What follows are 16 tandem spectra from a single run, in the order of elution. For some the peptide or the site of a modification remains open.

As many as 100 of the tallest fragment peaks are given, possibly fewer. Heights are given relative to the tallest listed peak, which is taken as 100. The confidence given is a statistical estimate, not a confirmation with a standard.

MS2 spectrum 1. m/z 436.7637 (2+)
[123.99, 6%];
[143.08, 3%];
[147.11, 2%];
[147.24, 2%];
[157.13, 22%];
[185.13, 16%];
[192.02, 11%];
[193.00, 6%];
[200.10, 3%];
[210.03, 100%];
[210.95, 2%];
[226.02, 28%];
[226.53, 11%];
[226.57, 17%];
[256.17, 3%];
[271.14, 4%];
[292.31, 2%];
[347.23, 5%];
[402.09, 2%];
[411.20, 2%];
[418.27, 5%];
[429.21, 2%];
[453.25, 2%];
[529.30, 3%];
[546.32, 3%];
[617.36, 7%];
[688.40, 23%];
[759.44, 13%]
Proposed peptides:
1) LAAAQASIK	99%
Modified residues: none; Calculated monoisotopic mass: 871.5127 Da; Cleavages seen: 7 of 8
Explained peaks: 147.11 is y1; 347.23 is y3; 418.27 is y4; 546.32 is y5; 617.36 is y6; 688.40 is y7; 759.44 is y8; 185.13 is b2; 256.17 is b3; 529.30 is y5-NH3; 157.13 is a2; 271.14 is int(AAQ)

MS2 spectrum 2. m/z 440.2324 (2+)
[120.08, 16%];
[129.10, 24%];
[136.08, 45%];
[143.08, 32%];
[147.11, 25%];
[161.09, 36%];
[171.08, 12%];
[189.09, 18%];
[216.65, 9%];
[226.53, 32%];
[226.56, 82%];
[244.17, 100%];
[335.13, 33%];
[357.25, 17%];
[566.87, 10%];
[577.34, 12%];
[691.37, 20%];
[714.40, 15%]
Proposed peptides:
1) STNGYLPK	99%
Modified residues: none; Calculated monoisotopic mass: 878.4498 Da; Cleavages seen: 5 of 7
Explained peaks: 147.11 is y1; 244.17 is y2; 357.25 is y3; 577.34 is y5; 691.37 is y6; 189.09 is b2; 129.10 is y1-H2O; 171.08 is b2-H2O; 161.09 is a2; 335.13 is int(NGY); 136.08 is immonium Y

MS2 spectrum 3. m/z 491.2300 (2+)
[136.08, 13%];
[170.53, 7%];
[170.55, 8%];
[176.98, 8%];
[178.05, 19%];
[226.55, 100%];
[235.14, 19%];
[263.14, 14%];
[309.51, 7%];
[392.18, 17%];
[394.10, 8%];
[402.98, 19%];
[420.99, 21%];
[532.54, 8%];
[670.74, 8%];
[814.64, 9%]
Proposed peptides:
1) VYELQSNE	90%
Modified residues: none; Calculated monoisotopic mass: 980.4451 Da; Cleavages seen: 2 of 7
Explained peaks: 263.14 is b2; 392.18 is b3; 235.14 is a2; 136.08 is immonium Y

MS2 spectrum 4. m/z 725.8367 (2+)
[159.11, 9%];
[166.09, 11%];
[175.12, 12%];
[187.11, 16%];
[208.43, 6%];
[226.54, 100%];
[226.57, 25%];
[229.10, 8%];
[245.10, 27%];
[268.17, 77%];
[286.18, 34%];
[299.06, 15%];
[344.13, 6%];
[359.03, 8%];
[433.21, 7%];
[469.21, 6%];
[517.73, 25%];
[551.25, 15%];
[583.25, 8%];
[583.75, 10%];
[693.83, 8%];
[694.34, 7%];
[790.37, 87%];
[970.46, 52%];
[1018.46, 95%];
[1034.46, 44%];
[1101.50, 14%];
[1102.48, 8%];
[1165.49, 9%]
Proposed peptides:
1) VSVMPM[Oxidation]PNSSTER	75%
2) VSVM[Oxidation]PMPNSSTER	20%
Explained peaks (best match): 175.12 is y1; 790.37 is y7; 1034.46 is y9; 517.73 is y9++; 1165.49 is y10; 583.25 is y10++; 187.11 is b2; 286.18 is b3; 970.46 is y9-CH4SO; 1101.50 is y10-CH4SO; 268.17 is b3-H2O; 159.11 is a2; 229.10 is int(MP); 245.10 is int(PM[Oxidation]); 583.75 is y10++ M+1

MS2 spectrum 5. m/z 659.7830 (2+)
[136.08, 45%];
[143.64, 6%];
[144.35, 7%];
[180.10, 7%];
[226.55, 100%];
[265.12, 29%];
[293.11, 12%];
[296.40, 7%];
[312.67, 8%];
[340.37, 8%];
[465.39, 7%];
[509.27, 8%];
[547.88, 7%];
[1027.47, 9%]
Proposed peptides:
1) YESWDEYAQK	60%
Explained peaks: 509.27 is y4; 293.11 is b2; 265.12 is a2; 136.08 is immonium Y

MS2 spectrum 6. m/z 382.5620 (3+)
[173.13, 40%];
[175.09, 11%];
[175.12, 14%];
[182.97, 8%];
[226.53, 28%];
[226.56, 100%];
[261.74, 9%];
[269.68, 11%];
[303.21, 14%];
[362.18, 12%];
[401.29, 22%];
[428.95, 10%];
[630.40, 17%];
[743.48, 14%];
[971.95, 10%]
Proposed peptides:
1) TVMAILVDKR	90%
Modified residues: none; Calculated monoisotopic mass: 1144.6638 Da; Cleavages seen: 4 of 9
Explained peaks: 175.12 is y1; 303.21 is y2; 630.40 is y5; 743.48 is y6; 173.13 is a2

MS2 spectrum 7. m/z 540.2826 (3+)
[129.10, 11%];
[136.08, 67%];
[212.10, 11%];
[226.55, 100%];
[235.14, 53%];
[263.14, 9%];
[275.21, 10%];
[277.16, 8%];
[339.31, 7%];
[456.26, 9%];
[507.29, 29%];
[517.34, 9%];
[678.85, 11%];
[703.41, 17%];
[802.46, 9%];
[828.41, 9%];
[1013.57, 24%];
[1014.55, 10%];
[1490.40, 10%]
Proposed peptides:
1) VYLDDPNVGELEKK	90%
Modified residues: none; Calculated monoisotopic mass: 1617.8250 Da; Cleavages seen: 6 of 13
Explained peaks: 275.21 is y2; 517.34 is y4; 703.41 is y6; 802.46 is y7; 1013.57 is y9; 507.29 is y9++; 678.85 is y12++; 263.14 is b2; 129.10 is y1-H2O; 235.14 is a2; 212.10 is int(PN); 136.08 is immonium Y

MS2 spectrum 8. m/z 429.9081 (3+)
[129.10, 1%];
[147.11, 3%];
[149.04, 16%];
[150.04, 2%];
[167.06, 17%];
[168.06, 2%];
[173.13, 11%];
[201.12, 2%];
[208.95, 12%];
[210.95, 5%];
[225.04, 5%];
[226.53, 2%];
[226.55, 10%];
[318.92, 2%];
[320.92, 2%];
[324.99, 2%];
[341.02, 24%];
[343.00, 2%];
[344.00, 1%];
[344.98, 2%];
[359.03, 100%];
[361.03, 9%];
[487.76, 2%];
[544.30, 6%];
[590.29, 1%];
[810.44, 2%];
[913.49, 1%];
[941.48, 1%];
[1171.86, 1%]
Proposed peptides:
1) SLIDRLPASGMK	90%
Modified residues: none; Calculated monoisotopic mass: 1286.7017 Da; Cleavages seen: 4 of 11
Explained peaks: 147.11 is y1; 590.29 is y6; 487.76 is y9++; 544.30 is y10++; 201.12 is b2; 129.10 is y1-H2O; 173.13 is a2

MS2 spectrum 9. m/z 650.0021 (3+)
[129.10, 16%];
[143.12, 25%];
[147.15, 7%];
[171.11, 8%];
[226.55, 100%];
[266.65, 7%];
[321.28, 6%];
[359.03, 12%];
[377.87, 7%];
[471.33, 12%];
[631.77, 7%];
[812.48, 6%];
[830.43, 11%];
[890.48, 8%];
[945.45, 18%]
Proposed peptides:
1) GLDFKVETIDDDEPVKK	90%
Modified residues: none; Calculated monoisotopic mass: 1946.9837 Da; Cleavages seen: 4 of 16
Explained peaks: 471.33 is y4; 830.43 is y7; 945.45 is y8; 171.11 is b2; 129.10 is y1-H2O; 143.12 is a2

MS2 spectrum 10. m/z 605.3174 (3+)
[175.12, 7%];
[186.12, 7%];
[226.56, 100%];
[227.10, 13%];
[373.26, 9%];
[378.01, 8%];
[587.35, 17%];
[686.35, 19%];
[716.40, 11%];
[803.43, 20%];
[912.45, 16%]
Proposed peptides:
1) KSEPMLPEVSEVDVVR	90%
Modified residues: none; Calculated monoisotopic mass: 1812.9292 Da; Cleavages seen: 7 of 15
Explained peaks: 175.12 is y1; 373.26 is y3; 587.35 is y5; 716.40 is y6; 803.43 is y7; 686.35 is b6; 912.45 is b8; 227.10 is int(EP)

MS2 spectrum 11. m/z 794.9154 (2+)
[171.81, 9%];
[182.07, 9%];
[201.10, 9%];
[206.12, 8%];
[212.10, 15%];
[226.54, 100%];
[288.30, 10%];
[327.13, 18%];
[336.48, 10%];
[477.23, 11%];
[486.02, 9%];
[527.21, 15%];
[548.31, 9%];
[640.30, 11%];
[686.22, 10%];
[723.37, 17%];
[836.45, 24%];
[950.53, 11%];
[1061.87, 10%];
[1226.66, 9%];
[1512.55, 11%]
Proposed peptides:
1) IPNDAEIIFVDQSK	90%
Modified residues: none; Calculated monoisotopic mass: 1587.8144 Da; Cleavages seen: 4 of 13
Explained peaks: 477.23 is y4; 723.37 is y6; 836.45 is y7; 640.30 is b6

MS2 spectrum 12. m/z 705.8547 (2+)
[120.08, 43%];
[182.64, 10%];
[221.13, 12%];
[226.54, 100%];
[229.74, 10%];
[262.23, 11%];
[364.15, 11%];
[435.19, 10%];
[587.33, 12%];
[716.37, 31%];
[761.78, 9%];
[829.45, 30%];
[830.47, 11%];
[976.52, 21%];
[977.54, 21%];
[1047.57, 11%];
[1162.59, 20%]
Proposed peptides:
1) FTDAFLELQNGR	99%
Modified residues: none; Calculated monoisotopic mass: 1409.6939 Da; Cleavages seen: 6 of 11
Explained peaks: 587.33 is y5; 716.37 is y6; 829.45 is y7; 976.52 is y8; 1047.57 is y9; 1162.59 is y10; 364.15 is b3; 435.19 is b4; 221.13 is a2; 120.08 is immonium F

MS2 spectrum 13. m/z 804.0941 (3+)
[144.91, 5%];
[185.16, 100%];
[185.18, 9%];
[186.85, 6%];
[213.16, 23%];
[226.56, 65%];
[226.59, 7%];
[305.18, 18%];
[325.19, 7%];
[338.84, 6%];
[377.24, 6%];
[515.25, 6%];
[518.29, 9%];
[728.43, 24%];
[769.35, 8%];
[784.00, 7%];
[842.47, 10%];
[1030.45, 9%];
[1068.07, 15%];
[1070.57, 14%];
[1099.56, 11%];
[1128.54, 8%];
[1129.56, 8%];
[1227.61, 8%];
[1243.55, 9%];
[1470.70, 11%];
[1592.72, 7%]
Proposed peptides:
1) IVSGGTDTHLM[Oxidation]LVDLNPLNVTGK	90%
Modified residues: oxidation on M11; Calculated monoisotopic mass: 2409.2574 Da; Cleavages seen: 7 of 22
Explained peaks: 305.18 is y3; 518.29 is y5; 728.43 is y7; 842.47 is y8; 1070.57 is y10; 1099.56 is y21++; 213.16 is b2; 1128.54 is b11; 185.16 is a2; 325.19 is int(LNP)

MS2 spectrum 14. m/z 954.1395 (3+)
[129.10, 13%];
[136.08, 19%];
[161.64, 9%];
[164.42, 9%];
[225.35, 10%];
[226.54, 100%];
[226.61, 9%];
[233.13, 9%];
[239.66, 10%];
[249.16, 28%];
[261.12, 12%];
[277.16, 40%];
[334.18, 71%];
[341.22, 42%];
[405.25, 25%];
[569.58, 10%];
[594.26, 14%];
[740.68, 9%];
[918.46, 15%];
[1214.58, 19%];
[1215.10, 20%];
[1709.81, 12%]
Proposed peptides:
1) LYGVPYAFDGPALMYNKDYVQNPPK	60%
Explained peaks: 341.22 is y3; 1214.58 is y21++; 277.16 is b2; 334.18 is b3; 129.10 is y1-H2O; 249.16 is a2; 233.13 is int(PY-CO); 261.12 is int(PY); 594.26 is int(PYAFD); 136.08 is immonium Y

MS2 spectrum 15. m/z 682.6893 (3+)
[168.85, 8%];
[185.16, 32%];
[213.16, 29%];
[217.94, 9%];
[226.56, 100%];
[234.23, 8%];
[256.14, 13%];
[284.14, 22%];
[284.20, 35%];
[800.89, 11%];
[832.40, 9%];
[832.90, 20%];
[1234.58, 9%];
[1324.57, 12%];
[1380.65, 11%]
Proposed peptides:
1) IVAVPWFTDAGM[Oxidation]LYYRK	90%
Modified residues: oxidation on M12; Calculated monoisotopic mass: 2045.0445 Da; Cleavages seen: 4 of 16
Explained peaks: 1380.65 is y11; 832.40 is y13++; 213.16 is b2; 284.20 is b3; 185.16 is a2

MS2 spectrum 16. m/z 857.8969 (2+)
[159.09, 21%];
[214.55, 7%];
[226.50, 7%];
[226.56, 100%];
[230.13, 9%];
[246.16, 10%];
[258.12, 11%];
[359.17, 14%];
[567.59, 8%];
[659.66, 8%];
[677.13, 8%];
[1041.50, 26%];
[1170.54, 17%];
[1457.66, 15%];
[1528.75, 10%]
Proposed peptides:
1) WATWEYFNELEAR	90%
Modified residues: none; Calculated monoisotopic mass: 1713.7787 Da; Cleavages seen: 5 of 12
Explained peaks: 246.16 is y2; 1041.50 is y8; 1170.54 is y9; 1457.66 is y11; 258.12 is b2; 359.17 is b3; 230.13 is a2; 159.09 is immonium W

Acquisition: Source organism: Fervidobacterium gondwanense DSM 13020. Proteins extracted by bead-beating, short SDS-PAGE migration, single band excised, cysteine alkylation, trypsin digestion; peptides analysed on Orbitrap Exploris 480 in data-dependent mode; spectral counting quantification. The sample: strain: DSM 13020; genome: CP126501. Cleavage enzyme: trypsin. MS used: Orbitrap Exploris 480.